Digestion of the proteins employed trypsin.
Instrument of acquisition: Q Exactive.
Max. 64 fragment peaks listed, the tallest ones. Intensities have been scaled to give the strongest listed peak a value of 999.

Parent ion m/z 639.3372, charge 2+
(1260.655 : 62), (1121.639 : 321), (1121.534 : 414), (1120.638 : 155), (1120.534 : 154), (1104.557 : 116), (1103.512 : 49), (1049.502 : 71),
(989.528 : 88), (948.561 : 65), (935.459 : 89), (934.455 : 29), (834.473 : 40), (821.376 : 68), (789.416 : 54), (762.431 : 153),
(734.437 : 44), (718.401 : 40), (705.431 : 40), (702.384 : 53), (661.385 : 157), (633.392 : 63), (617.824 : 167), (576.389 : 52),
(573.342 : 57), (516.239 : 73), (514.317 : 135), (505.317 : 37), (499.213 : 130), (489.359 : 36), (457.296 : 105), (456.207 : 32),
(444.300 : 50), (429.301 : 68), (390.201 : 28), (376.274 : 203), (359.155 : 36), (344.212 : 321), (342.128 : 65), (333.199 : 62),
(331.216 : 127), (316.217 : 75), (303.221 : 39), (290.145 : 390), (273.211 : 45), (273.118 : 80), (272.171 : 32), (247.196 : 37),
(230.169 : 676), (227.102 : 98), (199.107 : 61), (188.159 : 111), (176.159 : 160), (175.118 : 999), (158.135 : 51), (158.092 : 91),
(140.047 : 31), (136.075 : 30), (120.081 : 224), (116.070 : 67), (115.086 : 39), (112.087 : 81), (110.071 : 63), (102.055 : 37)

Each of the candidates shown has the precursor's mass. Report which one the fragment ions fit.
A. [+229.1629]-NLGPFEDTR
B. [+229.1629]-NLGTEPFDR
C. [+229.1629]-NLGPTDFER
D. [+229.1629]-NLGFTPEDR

Answer: D, [+229.1629]-NLGFTPEDR. Compare the matched b and y ions: 6 for A, 7 for B, 6 for C and 10 for D.

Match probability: 0.99
Peak identities:
y1	175.118
cleaved tag	230.169
y2	290.145
b1	344.212
immonium F	120.081
b4	661.385
b5	762.431
b3	514.317
y4-NH3	499.213
b2	457.296
internal-PE	227.102
y1-NH3	158.092
immonium R-NH3	112.087
y2-NH3	273.118
a1	316.217
y4	516.239
y7	821.376
a2	429.301
internal-PED	342.128
a4	633.392
internal-TP	199.107
a5	734.437
immonium E	102.055
y8	934.455